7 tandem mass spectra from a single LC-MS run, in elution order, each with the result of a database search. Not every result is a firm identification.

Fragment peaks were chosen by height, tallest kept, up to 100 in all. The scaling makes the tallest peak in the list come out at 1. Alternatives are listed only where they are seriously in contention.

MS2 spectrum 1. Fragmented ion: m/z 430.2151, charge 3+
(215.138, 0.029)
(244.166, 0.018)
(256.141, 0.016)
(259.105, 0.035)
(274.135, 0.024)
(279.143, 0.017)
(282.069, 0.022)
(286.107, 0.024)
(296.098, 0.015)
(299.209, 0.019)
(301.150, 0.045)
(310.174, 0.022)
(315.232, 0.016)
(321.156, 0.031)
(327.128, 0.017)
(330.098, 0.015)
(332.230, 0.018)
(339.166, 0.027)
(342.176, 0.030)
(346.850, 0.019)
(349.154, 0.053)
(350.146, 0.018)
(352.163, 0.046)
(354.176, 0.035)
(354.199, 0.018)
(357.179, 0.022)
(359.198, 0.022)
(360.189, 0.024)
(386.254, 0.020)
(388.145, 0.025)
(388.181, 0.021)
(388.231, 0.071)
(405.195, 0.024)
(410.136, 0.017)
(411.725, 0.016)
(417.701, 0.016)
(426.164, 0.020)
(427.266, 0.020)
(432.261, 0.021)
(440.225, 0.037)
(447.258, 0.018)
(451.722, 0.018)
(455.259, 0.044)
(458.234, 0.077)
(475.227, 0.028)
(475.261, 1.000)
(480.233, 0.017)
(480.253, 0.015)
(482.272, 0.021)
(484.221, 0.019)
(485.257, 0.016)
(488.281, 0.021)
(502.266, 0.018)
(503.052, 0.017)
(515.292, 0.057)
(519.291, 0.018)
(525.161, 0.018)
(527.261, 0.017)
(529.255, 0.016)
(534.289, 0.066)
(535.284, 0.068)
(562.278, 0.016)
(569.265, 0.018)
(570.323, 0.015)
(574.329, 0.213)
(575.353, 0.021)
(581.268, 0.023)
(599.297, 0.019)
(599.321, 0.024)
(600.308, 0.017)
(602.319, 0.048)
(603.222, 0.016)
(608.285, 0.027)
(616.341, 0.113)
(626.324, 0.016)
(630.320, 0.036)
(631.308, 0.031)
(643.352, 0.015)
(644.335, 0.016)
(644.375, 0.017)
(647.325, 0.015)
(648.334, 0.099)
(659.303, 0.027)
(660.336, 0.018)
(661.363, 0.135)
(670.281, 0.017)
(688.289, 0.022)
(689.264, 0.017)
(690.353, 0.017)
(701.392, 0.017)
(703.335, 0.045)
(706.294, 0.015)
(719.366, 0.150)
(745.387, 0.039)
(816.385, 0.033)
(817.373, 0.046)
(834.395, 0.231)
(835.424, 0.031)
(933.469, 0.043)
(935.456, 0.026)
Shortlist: not identified

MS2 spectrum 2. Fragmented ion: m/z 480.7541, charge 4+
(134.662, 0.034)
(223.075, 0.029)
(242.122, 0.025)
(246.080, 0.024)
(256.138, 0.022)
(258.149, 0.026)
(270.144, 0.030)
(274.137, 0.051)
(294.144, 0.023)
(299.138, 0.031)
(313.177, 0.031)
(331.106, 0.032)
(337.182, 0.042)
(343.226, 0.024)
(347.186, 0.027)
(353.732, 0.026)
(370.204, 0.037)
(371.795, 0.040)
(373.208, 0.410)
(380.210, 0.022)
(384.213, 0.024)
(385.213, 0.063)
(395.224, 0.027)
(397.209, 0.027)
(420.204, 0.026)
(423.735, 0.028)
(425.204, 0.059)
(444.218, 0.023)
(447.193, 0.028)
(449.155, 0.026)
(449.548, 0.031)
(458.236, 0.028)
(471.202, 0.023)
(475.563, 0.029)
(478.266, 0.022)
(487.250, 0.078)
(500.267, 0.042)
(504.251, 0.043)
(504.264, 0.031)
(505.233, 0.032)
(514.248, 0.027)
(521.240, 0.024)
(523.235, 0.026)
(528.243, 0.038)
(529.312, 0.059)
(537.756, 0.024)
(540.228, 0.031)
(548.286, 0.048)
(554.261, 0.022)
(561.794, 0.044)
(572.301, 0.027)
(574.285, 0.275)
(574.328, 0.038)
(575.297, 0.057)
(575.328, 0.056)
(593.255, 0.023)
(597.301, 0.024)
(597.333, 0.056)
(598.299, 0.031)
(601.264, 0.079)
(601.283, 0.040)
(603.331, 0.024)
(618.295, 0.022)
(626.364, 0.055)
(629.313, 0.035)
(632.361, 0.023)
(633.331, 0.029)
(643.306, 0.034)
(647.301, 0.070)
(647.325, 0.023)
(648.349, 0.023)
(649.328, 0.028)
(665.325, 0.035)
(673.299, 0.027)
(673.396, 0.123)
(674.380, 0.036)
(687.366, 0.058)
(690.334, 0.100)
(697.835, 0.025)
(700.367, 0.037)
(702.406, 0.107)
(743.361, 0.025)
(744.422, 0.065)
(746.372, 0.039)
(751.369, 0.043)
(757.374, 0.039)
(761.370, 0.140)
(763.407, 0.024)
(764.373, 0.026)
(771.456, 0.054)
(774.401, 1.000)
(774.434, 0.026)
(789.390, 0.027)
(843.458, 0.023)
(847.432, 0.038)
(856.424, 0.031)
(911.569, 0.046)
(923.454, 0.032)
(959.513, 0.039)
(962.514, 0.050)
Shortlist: unassigned
Some peaks fit a peptide that may have been co-isolated: SVSISNPEK, charge 2, m/z 480.75; its peaks: b3 274.137, y3 373.208, y4 487.250, y5 574.285, y6 687.366, y7 774.401

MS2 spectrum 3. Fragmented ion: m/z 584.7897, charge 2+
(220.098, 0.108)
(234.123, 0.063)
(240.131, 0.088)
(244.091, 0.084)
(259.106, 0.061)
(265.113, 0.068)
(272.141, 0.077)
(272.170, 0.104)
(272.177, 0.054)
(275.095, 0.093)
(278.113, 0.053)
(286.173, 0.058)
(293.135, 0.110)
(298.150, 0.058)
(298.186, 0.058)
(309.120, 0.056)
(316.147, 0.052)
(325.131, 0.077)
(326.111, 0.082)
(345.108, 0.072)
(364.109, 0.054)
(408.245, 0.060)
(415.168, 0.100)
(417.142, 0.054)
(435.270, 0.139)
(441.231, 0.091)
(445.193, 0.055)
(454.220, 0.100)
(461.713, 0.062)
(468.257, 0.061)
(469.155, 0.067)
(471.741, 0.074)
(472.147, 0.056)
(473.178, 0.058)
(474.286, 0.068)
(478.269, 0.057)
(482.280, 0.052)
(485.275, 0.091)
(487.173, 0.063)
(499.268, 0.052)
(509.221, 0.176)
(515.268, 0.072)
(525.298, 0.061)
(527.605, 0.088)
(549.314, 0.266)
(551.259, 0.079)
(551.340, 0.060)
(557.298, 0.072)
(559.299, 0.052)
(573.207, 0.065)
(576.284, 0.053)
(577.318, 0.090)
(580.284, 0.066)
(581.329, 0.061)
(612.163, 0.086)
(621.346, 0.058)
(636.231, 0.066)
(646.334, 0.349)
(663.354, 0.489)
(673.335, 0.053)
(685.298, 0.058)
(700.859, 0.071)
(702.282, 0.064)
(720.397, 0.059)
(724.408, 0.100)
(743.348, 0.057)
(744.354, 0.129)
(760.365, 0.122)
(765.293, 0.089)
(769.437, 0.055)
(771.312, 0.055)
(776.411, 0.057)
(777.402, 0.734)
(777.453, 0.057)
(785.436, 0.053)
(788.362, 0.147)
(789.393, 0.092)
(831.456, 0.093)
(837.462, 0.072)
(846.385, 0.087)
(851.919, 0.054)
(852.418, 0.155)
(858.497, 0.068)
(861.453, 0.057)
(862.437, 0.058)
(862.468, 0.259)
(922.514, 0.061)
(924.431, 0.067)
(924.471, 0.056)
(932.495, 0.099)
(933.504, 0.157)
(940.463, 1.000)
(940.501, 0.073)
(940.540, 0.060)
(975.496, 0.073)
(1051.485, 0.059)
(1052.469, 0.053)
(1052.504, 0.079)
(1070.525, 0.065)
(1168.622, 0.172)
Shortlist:
* VEYNNNFIR | 0.95
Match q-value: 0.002
Organism: Schizosaccharomyces pombe
Matched peaks:
435.270,y3
549.314,y4
576.284,prec-NH3 2+
646.334,y5-NH3
663.354,y5
760.365,y6-NH3
777.402,y6
940.463,y7
1051.485,y8-H2O
1052.469,y8-NH3

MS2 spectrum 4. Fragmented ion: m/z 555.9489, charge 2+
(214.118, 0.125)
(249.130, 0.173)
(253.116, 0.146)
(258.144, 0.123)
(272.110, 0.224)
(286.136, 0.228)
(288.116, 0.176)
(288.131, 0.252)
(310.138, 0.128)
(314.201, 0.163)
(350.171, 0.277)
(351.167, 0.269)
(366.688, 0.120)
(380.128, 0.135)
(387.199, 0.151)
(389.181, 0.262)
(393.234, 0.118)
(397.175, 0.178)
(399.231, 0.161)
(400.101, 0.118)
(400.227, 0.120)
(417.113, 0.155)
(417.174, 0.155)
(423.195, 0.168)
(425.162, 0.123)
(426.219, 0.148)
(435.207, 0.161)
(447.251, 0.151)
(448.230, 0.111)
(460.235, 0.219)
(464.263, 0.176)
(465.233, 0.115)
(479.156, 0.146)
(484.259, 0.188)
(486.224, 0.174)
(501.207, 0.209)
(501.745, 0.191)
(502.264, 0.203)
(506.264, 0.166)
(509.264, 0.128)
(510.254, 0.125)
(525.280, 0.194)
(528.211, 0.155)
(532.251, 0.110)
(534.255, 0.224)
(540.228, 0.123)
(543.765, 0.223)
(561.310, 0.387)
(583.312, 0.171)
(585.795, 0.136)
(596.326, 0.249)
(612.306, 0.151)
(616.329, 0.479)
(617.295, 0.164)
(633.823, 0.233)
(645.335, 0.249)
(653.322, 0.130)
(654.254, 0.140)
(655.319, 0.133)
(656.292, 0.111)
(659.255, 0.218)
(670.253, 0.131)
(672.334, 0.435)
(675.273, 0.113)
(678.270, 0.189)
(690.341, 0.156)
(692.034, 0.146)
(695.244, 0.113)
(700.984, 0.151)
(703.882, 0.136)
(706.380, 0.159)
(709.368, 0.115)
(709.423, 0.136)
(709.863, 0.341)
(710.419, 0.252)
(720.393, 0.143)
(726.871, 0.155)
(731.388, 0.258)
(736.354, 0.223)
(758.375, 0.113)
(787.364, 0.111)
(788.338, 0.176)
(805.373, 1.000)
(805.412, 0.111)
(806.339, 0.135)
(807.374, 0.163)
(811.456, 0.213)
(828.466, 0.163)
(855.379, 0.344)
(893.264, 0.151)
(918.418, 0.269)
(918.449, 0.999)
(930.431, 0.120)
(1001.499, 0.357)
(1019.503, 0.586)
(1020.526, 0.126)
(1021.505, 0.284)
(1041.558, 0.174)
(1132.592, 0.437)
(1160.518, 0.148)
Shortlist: unidentified

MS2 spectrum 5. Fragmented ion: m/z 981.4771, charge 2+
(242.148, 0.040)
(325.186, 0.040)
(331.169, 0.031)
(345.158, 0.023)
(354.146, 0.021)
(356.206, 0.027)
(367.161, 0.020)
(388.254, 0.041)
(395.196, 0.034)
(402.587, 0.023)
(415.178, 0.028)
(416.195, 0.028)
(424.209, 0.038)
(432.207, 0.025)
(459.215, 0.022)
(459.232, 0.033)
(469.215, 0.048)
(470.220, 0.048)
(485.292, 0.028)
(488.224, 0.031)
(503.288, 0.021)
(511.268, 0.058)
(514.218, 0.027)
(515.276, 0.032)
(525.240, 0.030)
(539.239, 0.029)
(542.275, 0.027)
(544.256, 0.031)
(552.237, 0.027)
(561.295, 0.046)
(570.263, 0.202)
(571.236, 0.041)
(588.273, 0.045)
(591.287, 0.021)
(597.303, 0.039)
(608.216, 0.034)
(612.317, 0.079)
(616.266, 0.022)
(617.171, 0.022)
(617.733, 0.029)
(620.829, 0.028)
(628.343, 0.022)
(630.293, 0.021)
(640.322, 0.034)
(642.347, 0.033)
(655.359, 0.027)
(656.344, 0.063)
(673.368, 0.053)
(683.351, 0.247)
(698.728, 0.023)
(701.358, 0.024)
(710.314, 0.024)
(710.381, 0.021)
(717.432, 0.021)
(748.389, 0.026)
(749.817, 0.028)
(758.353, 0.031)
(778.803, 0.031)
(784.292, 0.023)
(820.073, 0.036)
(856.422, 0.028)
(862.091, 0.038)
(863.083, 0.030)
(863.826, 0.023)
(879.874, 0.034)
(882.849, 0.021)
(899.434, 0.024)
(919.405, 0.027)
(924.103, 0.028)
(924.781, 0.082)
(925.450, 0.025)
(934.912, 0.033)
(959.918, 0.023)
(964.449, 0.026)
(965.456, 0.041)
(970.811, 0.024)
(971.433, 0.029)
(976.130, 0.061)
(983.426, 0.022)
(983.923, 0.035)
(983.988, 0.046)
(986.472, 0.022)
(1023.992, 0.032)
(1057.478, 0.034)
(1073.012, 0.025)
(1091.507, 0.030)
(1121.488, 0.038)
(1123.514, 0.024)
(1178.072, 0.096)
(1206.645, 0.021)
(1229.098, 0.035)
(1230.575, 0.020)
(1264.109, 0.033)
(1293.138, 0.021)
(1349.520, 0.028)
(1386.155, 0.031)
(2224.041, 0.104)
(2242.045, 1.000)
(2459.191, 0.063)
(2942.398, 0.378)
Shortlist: no confident match

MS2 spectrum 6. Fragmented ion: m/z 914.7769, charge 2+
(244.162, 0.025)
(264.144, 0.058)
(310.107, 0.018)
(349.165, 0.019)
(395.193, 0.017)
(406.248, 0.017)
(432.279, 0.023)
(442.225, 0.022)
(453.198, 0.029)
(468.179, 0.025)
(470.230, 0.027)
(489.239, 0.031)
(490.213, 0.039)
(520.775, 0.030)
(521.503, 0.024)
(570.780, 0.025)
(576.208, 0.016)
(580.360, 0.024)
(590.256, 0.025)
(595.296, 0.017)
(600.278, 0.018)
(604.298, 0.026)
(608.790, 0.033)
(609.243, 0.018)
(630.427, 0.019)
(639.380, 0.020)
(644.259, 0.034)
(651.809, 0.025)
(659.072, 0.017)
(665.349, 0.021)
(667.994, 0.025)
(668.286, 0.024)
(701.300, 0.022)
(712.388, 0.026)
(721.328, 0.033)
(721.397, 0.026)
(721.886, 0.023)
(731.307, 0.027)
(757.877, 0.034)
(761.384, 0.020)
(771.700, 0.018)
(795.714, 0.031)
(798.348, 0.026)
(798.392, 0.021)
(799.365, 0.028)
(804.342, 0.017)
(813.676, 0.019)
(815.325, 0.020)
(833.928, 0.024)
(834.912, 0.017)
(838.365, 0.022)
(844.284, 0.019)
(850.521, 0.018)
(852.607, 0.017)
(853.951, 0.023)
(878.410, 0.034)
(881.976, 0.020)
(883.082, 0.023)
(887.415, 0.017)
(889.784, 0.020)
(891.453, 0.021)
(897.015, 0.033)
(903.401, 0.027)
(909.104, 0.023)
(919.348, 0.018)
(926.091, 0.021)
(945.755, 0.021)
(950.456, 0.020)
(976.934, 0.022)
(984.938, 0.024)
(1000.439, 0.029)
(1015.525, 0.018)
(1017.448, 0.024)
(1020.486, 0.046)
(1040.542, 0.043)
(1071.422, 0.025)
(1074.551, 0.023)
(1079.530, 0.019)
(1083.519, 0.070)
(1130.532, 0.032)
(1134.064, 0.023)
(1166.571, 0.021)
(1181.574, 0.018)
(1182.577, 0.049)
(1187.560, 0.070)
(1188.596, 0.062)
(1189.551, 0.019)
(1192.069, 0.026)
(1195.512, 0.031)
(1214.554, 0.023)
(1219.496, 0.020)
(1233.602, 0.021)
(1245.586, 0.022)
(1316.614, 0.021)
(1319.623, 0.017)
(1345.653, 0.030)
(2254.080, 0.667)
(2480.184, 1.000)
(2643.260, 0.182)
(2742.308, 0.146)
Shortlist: none found

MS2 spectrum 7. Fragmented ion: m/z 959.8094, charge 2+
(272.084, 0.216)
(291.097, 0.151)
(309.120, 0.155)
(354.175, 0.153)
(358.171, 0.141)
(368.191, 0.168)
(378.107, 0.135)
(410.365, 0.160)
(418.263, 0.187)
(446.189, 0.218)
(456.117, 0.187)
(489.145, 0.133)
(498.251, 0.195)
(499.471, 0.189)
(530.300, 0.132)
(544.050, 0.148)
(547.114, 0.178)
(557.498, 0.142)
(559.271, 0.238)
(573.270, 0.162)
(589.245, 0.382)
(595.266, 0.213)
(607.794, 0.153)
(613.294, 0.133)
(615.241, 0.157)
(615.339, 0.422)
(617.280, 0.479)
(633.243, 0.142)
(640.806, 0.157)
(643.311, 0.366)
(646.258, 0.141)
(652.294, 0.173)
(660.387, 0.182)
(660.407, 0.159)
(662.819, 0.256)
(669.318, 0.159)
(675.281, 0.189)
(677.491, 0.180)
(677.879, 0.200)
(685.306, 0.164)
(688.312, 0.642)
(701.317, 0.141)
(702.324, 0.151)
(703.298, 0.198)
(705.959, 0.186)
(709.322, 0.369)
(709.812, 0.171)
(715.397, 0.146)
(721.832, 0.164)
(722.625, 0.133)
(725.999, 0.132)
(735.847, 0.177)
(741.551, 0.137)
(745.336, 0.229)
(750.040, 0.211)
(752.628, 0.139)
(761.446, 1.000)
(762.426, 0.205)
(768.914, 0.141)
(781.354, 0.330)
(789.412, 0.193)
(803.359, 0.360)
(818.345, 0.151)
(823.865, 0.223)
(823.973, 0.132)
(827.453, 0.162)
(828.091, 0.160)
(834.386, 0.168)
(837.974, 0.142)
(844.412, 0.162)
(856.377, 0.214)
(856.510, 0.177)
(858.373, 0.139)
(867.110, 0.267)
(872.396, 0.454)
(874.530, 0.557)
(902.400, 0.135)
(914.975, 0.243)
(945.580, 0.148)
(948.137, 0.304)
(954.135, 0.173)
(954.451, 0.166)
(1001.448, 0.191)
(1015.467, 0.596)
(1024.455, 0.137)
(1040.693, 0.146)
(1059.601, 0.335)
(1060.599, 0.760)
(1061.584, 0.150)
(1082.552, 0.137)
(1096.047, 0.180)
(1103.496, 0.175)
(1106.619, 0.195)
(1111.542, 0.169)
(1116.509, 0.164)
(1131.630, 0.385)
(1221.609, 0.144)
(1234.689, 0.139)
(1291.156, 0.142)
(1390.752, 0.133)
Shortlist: unassigned

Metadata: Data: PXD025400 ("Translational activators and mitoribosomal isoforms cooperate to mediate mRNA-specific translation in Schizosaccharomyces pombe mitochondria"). Species: Schizosaccharomyces pombe 927. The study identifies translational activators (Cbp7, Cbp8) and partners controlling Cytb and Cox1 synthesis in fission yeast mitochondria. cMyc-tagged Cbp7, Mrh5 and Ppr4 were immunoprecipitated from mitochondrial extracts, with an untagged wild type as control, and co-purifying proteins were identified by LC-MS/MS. The sample: material: mitochondria; extract: anti-cMyc immunoprecipitate. Protein cleavage by trypsin. MS/MS acquired on timsTOF Pro.